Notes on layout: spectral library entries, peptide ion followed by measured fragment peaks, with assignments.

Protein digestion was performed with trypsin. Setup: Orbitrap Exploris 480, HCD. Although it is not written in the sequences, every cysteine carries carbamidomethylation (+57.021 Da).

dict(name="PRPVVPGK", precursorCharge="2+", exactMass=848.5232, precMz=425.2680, masses=[110.071,120.081,129.066,129.102,130.086,133.043,133.061,136.075,141.102,143.117,147.112,155.081,156.102,157.133,158.092,171.149,175.118,183.112,186.123,197.128,199.144,201.123,204.134,229.118,234.144,241.082,244.092,251.150,254.161,283.176,288.203,289.133,297.119,298.103,301.186,302.131,307.143,315.129,335.192,368.667,378.180,407.202,408.233,422.224,422.284,450.281,475.159,493.207,521.292,521.354,549.350,572.817,603.254,604.238,621.265,632.323,650.335,655.350,665.260,675.430,703.423,721.435,736.295,749.405], heights=[15,13,4,29,15,10,2,13,6,3,27,3,6,5,3,27,16,7,3,2,7,100,10,11,6,2,3,3,10,3,3,2,3,2,32,5,14,5,4,3,13,2,2,7,3,9,3,14,6,25,40,6,10,25,20,5,16,3,12,2,9,4,13,5], ann=["","","","y1-H2O","y1-NH3","","","","","","y1","","","","","","","","y2-H2O","","","","y2","","","","","","b2","y3-H2O","","","","","y3","","","","","","","","","","a4","b4","","","","a5","b5","","","","","","","","","a7","b7","","",""])
Confidence: 98%

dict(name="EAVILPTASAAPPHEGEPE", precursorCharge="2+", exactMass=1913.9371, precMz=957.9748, masses=[110.071,154.406,154.517,171.112,173.091,183.076,185.164,199.107,199.180,201.086,213.159,227.175,243.133,245.113,252.134,254.149,270.144,282.144,284.196,300.154,314.170,356.217,357.176,367.233,368.216,385.243,395.228,397.279,410.203,413.238,427.254,428.213,453.172,461.213,481.239,481.300,498.327,499.250,526.322,612.334,647.277,682.375,695.316,697.277,718.313,751.858,794.329,830.413,873.372,876.382,891.381,962.419,1016.475,1033.455,1120.487,1145.519,1191.523,1258.602,1292.572,1371.615,1389.624,1502.708,1615.790,1670.837], heights=[2,3,2,3,3,3,2,3,3,23,5,5,3,17,3,5,2,9,6,65,9,4,2,6,7,16,8,3,2,48,14,2,2,3,3,5,8,6,11,2,15,2,8,10,4,3,6,4,2,3,92,14,2,6,13,19,7,3,6,7,100,14,3,2], ann=["immonium H","","","int AV","a2","b2-H2O","int VI-CO","int PT","int IL-CO","b2","int VI","int IL","","y2","int PTA-H2O","","int PTA","b3-H2O","int AVI","b3","","","int PTAS","","","a4","b4-H2O","int AVIL","","b4","","int PTASA","int HEGE","int PPHE","","","a5","int PTASAA","b5","","int PPHEGE","","y14^2+","y6","","y15^2+","y7","","y8-H2O","","y8","y9","","y10","y11","","y12","","y13","y14-H2O","y14","y15","y16","b17"])
Confidence: 99%

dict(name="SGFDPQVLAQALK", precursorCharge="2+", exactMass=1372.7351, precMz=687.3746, masses=[115.086,117.065,120.080,129.102,130.086,145.060,147.112,157.060,175.119,177.102,185.092,198.123,200.102,205.097,226.118,235.107,247.108,260.197,263.102,271.140,274.118,292.129,313.186,320.123,325.186,331.234,341.145,361.149,384.223,389.145,407.155,412.218,426.768,438.269,440.212,441.280,442.265,459.292,475.786,483.291,484.299,497.308,504.207,509.307,524.294,530.329,541.814,553.297,624.334,632.266,637.365,643.413,708.403,731.333,742.481,752.391,821.486,823.430,844.420,853.513,870.539,950.566,967.591,1082.617], heights=[7,6,100,5,5,13,12,2,2,5,3,6,2,5,30,3,5,7,24,4,3,20,4,10,16,8,5,3,5,2,24,2,4,6,4,2,3,11,10,2,58,2,2,5,2,23,2,3,2,3,6,40,10,5,37,2,5,2,2,7,15,3,90,18], ann=["","a2","immonium F","y1-H2O","y1-NH3","b2","y1","","","int GF-CO","","int PQ-CO","int AQ","int GF","int PQ","int FD-CO","","y2","int FD","int AQA","b3-H2O","b3","int LAQ","int GFD","int PQV","y3","int DPQ","","int LAQA","b4-H2O","b4","","","int PQVL","int DPQV","y4-H2O","y4-NH3","y4","y9-NH3^2+","","y9^2+","","b5","int PQVLA","","y5","y10^2+","","","b6","int PQVLAQ","y6","","b7","y7","","","","b8","y8-NH3","y8","y9-NH3","y9","y10"])
Confidence: 99%

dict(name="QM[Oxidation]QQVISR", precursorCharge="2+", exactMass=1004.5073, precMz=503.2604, masses=[110.071,112.087,115.086,116.070,120.081,129.065,129.102,130.086,136.075,143.117,147.076,147.112,158.092,167.081,171.112,175.118,183.113,185.164,186.087,195.076,212.103,213.159,240.086,240.098,242.149,256.092,258.097,259.074,262.151,273.119,274.103,274.187,275.124,276.101,286.151,291.129,329.703,330.203,330.705,341.217,356.708,374.214,375.234,387.133,402.246,415.758,417.714,462.255,474.302,485.243,486.106,494.254,515.192,530.303,531.306,602.360,658.399,659.401,660.404,713.398,730.419,816.411,833.417,834.420], heights=[48,9,8,8,22,16,76,15,16,100,7,17,16,15,24,74,9,18,8,23,8,18,10,10,10,15,14,15,29,38,12,59,16,8,7,30,8,12,13,15,8,7,29,8,15,13,12,28,26,15,13,40,8,35,46,19,21,43,52,11,37,9,10,34], ann=["","immonium R-NH3","","","","","","","","","","","y1-NH3","","","y1","","","","","b2-CH4SO","","","","","","","b2-NH3","y2","","","","","b2","","","","","","int QVI","y6-H2O^2+","","y3","b3-NH3","","","","","y4","","","prec-H2O^2+","b4-NH3","","","y5","","","","y6-NH3","y6","","",""])
Confidence: 99%

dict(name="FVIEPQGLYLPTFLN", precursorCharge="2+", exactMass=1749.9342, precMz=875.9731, masses=[120.081,133.061,136.076,171.113,181.097,199.108,219.149,226.119,229.119,233.165,243.134,246.145,247.145,249.124,261.160,283.140,294.182,300.168,318.182,328.166,334.177,346.177,360.229,368.231,376.187,393.214,394.173,396.224,431.266,459.260,489.271,507.257,524.280,525.270,531.292,559.288,574.288,591.314,638.353,642.361,644.378,670.320,672.373,687.375,688.325,704.400,706.357,771.405,783.402,801.415,819.442,852.463,884.489,900.490,914.501,918.505,948.486,951.492,999.527,1017.544,1047.552,1160.635,1340.733,1359.739], heights=[100,30,12,7,31,18,26,10,10,13,8,27,36,4,15,11,4,5,9,25,4,24,12,8,6,4,5,20,11,17,13,12,5,5,7,15,20,46,4,4,8,9,26,4,6,13,4,8,6,10,5,9,17,4,7,7,5,3,4,4,34,37,7,4], ann=["immonium F","y1","immonium Y","int GL","int PT-H2O","int PT","a2","int PQ","y2-NH3","int FL-CO","int IE","y2","b2","int TF","int FL","int PQG","","","","int PTF-H2O","int GLY","int PTF","b3","","y3-NH3","y3","","int PQGL","","int LPTF","b4","","","","","int PQGLY","y5-NH3","y5","","","","","int PQGLYL","y6-NH3","","y6","","b7","","","","","b8","","","","","","","","b9","b10","b12-H2O",""])
Confidence: 99%